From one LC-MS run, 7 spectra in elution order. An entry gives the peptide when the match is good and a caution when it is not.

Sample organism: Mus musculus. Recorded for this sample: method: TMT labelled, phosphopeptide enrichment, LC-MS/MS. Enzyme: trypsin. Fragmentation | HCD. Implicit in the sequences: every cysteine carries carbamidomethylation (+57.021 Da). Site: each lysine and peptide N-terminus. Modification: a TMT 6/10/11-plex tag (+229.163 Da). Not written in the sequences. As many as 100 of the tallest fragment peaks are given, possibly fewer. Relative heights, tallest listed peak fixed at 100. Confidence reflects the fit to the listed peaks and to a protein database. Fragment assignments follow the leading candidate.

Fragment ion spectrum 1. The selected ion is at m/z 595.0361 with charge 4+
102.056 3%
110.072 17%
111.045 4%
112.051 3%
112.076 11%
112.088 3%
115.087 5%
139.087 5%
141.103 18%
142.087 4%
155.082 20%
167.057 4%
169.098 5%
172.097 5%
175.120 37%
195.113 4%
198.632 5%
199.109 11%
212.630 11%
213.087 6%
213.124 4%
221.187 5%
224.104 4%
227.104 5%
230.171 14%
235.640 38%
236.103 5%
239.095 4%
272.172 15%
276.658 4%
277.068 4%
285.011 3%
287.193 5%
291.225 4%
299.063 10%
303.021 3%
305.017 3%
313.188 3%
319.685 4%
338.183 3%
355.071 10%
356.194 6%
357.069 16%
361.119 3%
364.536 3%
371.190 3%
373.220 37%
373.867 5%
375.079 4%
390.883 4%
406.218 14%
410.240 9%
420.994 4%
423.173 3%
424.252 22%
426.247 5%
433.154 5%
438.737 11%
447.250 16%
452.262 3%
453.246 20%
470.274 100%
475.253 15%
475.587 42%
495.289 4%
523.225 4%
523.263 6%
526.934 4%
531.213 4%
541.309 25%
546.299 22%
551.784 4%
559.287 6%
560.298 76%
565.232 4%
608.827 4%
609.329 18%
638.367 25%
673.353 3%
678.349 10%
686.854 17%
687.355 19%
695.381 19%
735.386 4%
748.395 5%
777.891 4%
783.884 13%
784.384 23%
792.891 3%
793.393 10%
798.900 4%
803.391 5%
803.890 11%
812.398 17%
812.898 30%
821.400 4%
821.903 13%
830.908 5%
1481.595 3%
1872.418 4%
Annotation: [(175.120, "y1 +R"), (373.220, "y3 +PT"), (470.274, "y4 +P"), (235.640, "y4^2"), (541.309, "y5 +A"), (638.367, "y6 +P"), (319.685, "y6^2"), (695.381, "y7 +G"), (287.193, "b1 +G"), (424.252, "b2 +H"), (212.630, "b2^2"), (495.289, "b3 +A"), (276.658, "b4^2 +G"), (609.329, "b5 +G"), (447.250, "b7^2 +QR"), (560.298, "b9^2 +PE"), (373.867, "b9^3"), (608.827, "b10^2 +P"), (406.218, "b10^3"), (356.194, "y3-NH3"), (452.262, "y4-H2O"), (453.246, "y4-NH3"), (793.393, "y8-NH3"), (438.737, "b7-NH3^2"), (551.784, "b9-NH3^2"), (686.854, "b12-H3PO4^2"), (792.891, "b14-H3PO4^2"), (821.400, "b15-H3PO4^2"), (141.103, "internal-PA-CO"), (155.082, "internal-GP"), (169.098, "internal-PA"), (195.113, "internal-PP"), (199.109, "internal-PT"), (213.087, "internal-PD"), (227.104, "internal-PE"), (102.056, "imm. E"), (110.072, "imm. H"), (112.088, "imm. R-NH3"), (230.171, "cleaved tag"), (687.355, "b12-H3PO4^2 M+1")]
Peptide: GHAGGQRPEPSS(ph)PDGPAPPTR
Confidence: 0.75
Lower-ranked matches: GHAGGQRPEPS(ph)SPDGPAPPTR - 0.20

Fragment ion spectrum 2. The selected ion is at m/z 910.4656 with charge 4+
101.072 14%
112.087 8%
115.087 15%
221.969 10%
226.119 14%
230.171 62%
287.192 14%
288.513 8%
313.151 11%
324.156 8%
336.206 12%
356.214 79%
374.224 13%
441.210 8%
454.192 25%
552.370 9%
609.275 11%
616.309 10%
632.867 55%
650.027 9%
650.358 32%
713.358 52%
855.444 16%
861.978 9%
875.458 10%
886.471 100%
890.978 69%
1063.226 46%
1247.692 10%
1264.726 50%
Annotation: [(616.309, "y5"), (713.358, "y6 +P"), (1264.726, "y9 +PPK"), (632.867, "y9^2"), (287.192, "b1 +G"), (454.192, "b2 +S(ph)"), (1247.692, "y9-NH3"), (356.214, "b2-H3PO4"), (313.151, "internal-PQS"), (324.156, "internal-PPE"), (441.210, "internal-PQSQ"), (552.370, "internal-PPK"), (101.072, "imm. Q"), (112.087, "imm. R-NH3"), (230.171, "cleaved tag")]
Peptide: GS(ph)PTPSGTRPTTGQATPQSQQPPKPPEQSR
Confidence: 0.50
Lower-ranked matches: GSPT(ph)PSGTRPTTGQATPQSQQPPKPPEQSR - 0.05; other - 0.45

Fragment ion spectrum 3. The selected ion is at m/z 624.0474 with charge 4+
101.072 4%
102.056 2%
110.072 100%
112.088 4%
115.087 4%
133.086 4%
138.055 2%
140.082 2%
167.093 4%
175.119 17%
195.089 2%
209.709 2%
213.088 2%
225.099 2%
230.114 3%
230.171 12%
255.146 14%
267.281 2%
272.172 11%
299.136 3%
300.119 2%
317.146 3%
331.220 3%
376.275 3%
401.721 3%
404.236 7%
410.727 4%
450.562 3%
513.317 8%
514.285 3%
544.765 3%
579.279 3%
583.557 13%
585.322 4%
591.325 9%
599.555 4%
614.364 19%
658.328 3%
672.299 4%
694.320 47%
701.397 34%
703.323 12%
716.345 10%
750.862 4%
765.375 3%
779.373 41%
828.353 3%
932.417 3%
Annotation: [(175.119, "y1 +R"), (272.172, "y2 +P"), (513.317, "y4 +QI"), (614.364, "y5 +T"), (701.397, "y6 +S"), (331.220, "b1 +T"), (255.146, "y2-NH3"), (410.727, "y7-H2O^2"), (514.285, "b3-H3PO4"), (716.345, "b5-H3PO4"), (932.417, "b7-H3PO4"), (544.765, "b8-H3PO4^2"), (694.320, "b11-H3PO4^2"), (750.862, "b12-H3PO4^2"), (779.373, "b13-H3PO4^2"), (599.555, "precursor-H3PO4^4"), (167.093, "internal-GH-CO"), (195.089, "internal-GH"), (213.088, "internal-PD"), (225.099, "internal-HS"), (230.114, "internal-TQ"), (299.136, "internal-STQ-H2O"), (300.119, "internal-SPD"), (317.146, "internal-STQ"), (101.072, "imm. Q"), (102.056, "imm. E"), (110.072, "imm. H"), (112.088, "imm. R-NH3"), (230.171, "cleaved tag")]
Peptide: TNS(ph)SDSERSPDLGHSTQIPR
Confidence: 0.45
Lower-ranked matches: TNSS(ph)DSERSPDLGHSTQIPR - 0.25; TNSSDS(ph)ERSPDLGHSTQIPR - 0.15; T(ph)NSSDSERSPDLGHSTQIPR - 0.10

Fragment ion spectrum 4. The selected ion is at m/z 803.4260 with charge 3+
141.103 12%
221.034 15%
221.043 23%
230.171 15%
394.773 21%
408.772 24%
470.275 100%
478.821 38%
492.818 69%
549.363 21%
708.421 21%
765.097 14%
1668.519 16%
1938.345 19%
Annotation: [(470.275, "y4"), (408.772, "b4^2"), (492.818, "b6^2 +PA"), (549.363, "b7^2 +L"), (230.171, "cleaved tag")]
Peptide: AKGTPALTSEAAQSS(ph)PPTR
Confidence: 0.45
Lower-ranked matches: AKGTPALTSEAAQS(ph)SPPTR - 0.10; other - 0.45

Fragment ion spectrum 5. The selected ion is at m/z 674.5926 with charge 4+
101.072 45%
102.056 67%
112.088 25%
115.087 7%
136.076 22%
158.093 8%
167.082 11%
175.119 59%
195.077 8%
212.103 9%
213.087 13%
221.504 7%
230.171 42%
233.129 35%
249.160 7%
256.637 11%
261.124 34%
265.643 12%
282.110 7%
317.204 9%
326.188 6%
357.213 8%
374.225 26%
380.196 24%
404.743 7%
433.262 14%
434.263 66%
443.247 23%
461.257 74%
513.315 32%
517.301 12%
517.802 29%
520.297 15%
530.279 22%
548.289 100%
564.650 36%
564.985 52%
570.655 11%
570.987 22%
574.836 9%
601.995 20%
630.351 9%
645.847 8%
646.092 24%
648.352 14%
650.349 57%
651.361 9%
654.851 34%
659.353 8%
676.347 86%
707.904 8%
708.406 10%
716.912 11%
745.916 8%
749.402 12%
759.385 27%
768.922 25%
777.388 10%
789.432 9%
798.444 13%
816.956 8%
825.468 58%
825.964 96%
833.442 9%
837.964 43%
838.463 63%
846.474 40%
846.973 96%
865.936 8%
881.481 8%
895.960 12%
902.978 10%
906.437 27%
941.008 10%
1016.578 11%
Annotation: [(175.119, "y1 +R"), (513.315, "y4 +PLQ"), (434.263, "y7^2 +PTR"), (317.204, "b1 +S"), (374.225, "b2 +G"), (461.257, "b3 +S"), (548.289, "b4 +S"), (676.347, "b5 +Q"), (777.388, "b6 +T"), (906.437, "b7 +E"), (158.093, "y1-NH3"), (517.301, "y9-H3PO4^2"), (846.474, "y14-H3PO4^2"), (443.247, "b3-H2O"), (530.279, "b4-H2O"), (759.385, "b6-H2O"), (865.936, "b14-H3PO4^2"), (433.262, "a3"), (520.297, "a4"), (648.352, "a5"), (749.402, "a6"), (659.353, "internal-PYLER"), (101.072, "imm. Q"), (102.056, "imm. E"), (112.088, "imm. R-NH3"), (136.076, "imm. Y"), (230.171, "cleaved tag")]
Peptide: SGSSQTEPYLERPS(ph)PTRPLQR
Confidence: 0.98
Mods: phosphorylation on S14; Chemical formula: C109[13C]4H185N33[15N]O40P; Explained intensity: 46%; Residues whose order the peaks leave open: P8-S14, P15-R17, P18-Q20

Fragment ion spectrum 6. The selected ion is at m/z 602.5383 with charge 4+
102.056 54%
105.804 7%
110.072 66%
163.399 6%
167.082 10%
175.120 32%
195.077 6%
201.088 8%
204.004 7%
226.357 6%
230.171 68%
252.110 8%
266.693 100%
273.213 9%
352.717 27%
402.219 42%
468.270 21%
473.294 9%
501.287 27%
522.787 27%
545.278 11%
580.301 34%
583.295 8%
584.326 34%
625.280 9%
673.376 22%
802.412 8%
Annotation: [(175.120, "y1 +R"), (266.693, "y2^2 +K"), (352.717, "y4^2 +GD"), (522.787, "y8^2"), (580.301, "y9^2 +D"), (625.280, "b3 +S(ph)LD"), (584.326, "b4-H3PO4"), (252.110, "internal-NH"), (473.294, "internal-DK"), (102.056, "imm. E"), (110.072, "imm. H"), (230.171, "cleaved tag")]
Peptide: S(ph)LDGVSENHDAGPDGDKR
Confidence: 0.90
Mods: phosphorylation on S1; Chemical formula: C90[13C]8H158N27[15N]2O39P; Explained intensity: 70%; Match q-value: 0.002; Residues whose order the peaks leave open: S1-D3, G4-H9, A11-D14, G15-D16

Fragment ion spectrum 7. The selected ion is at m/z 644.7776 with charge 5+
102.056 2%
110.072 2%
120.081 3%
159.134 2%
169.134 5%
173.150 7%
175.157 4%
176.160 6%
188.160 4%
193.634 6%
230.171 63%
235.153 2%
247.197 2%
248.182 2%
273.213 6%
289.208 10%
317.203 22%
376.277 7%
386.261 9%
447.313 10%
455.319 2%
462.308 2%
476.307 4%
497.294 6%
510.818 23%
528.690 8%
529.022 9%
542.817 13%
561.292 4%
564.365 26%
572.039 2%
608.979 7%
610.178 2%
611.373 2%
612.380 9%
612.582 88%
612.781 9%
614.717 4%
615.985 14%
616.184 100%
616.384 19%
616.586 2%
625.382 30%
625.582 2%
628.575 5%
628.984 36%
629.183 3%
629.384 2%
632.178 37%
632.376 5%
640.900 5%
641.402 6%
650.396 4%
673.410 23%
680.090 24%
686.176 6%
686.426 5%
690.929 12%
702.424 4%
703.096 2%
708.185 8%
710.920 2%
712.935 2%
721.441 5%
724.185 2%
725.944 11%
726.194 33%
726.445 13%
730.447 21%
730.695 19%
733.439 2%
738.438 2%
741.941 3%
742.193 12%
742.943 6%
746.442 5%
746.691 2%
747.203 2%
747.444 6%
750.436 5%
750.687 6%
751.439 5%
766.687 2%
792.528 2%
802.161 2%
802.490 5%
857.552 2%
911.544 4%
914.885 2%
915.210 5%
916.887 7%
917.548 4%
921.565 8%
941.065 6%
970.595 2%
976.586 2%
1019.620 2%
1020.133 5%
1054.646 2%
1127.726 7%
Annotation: [(376.277, "y1 +K"), (447.313, "y2 +A"), (673.410, "y4 +PE"), (1127.726, "y6 +PK"), (564.365, "y6^2"), (792.528, "y8^2 +VK"), (528.690, "y8^3"), (921.565, "y10^2 +EE"), (614.717, "y10^3"), (680.090, "y12^3 +PV"), (317.203, "b1 +S"), (561.292, "b3 +PM(ox)"), (497.294, "b3-CH4SO"), (542.817, "b6-H3PO4^2"), (289.208, "a1"), (386.261, "a2"), (102.056, "imm. E"), (230.171, "cleaved tag"), (529.022, "y8^3 M+1")]
Peptide: SPM(ox)PKS(ph)PVEEVKPKPEAK
Confidence: 0.99
Mods: oxidation on M3 and phosphorylation on S6; Chemical formula: C128[13C]20H249N27[15N]5O41PS; Explained intensity: 26%; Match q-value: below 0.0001; Residues whose order the peaks leave open: P2-M3, P4-S6, P7-V8, V11-K12, P13-K14, P15-E16